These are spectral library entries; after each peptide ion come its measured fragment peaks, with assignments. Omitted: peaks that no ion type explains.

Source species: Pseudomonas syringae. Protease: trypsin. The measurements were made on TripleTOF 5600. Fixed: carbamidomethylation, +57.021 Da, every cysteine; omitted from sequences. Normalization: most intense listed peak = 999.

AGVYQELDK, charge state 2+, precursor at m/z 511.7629
mz:101.070 int:11 a(2), mz:129.065 int:31 b(2), mz:129.101 int:36 y(1)-H2O, mz:136.076 int:87 Imm-Y
mz:147.112 int:42 y(1), mz:200.143 int:29 a(3), mz:228.135 int:102 b(3), mz:258.110 int:22 internal QE
mz:262.138 int:78 y(2), mz:292.129 int:74 internal YQ, mz:363.201 int:24 a(4), mz:375.222 int:83 y(3)
mz:391.196 int:29 b(4), mz:398.199 int:42 y(6)^2+, mz:447.735 int:68 y(7)^2+, mz:486.219 int:11 internal QELD
mz:486.255 int:21 y(4)-H2O, mz:502.764 int:14 p-H2O^2+, mz:504.266 int:143 y(4), mz:519.249 int:14 b(5)
mz:614.325 int:27 y(5)-H2O, mz:615.291 int:73 y(5)-NH3, mz:632.325 int:248 y(5), mz:743.363 int:15 b(7)-H2O
mz:777.365 int:15 y(6)-H2O, mz:795.390 int:999 y(6), mz:876.407 int:14 b(8), mz:894.464 int:94 y(7)
mz:951.487 int:155 y(8), mz:1022.516 int:158 p
Confidence in the match: 0.99

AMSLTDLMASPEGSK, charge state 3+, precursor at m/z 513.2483
mz:104.050 int:117 Imm-M, mz:173.126 int:77 internal SL-CO, mz:175.087 int:175 a(2), mz:201.122 int:101 internal SL
mz:290.118 int:116 b(3), mz:291.170 int:82 y(3), mz:385.196 int:154 b(4)-H2O, mz:499.255 int:97 y(5)-H2O
mz:517.261 int:115 y(5), mz:601.265 int:96 b(6)-H2O, mz:604.288 int:356 y(6), mz:619.276 int:131 b(6)
mz:657.316 int:189 y(7)-H2O, mz:675.325 int:999 y(7), mz:714.349 int:354 b(7)-H2O, mz:788.367 int:135 y(8)-H2O
mz:806.375 int:275 y(8), mz:863.399 int:135 b(8), mz:916.422 int:39 b(9)-H2O, mz:919.455 int:63 y(9)
mz:1034.465 int:39 y(10)
Confidence in the match: 0.99

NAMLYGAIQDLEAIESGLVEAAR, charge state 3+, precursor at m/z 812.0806
mz:158.092 int:70 a(2), mz:246.155 int:110 y(2), mz:317.126 int:231 b(3), mz:357.178 int:62 internal IQD
mz:430.208 int:230 b(4), mz:446.233 int:269 y(4), mz:545.305 int:286 y(5), mz:593.274 int:185 b(5)
mz:658.377 int:155 y(6), mz:715.416 int:337 y(7), mz:721.345 int:68 b(7), mz:784.438 int:73 y(8)-H2O
mz:802.440 int:647 y(8), mz:817.406 int:93 b(8)-NH3, mz:834.414 int:155 b(8), mz:913.479 int:141 y(9)-H2O
mz:931.495 int:999 y(9), mz:962.473 int:93 b(9), mz:1044.576 int:204 y(10), mz:1115.604 int:310 y(11)
mz:1190.594 int:96 b(11), mz:1244.660 int:119 y(12), mz:1319.630 int:206 b(12), mz:1357.731 int:107 y(13)
mz:1373.641 int:121 b(13)-NH3, mz:1390.668 int:145 b(13), mz:1503.731 int:62 b(14)
Confidence in the match: 0.99

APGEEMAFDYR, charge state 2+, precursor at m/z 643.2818
mz:141.102 int:108 a(2), mz:284.125 int:164 internal PGE, mz:321.156 int:103 y(2)-NH3, mz:338.182 int:999 y(2)
mz:355.161 int:205 b(4), mz:466.200 int:108 y(7)^2+, mz:484.198 int:131 b(5), mz:600.279 int:144 y(4)
mz:671.302 int:333 y(5), mz:802.344 int:395 y(6), mz:931.407 int:267 y(7), mz:948.378 int:378 b(9)
mz:1060.455 int:247 y(8), mz:1117.460 int:376 y(9), mz:1214.515 int:587 y(10)
Confidence in the match: 0.99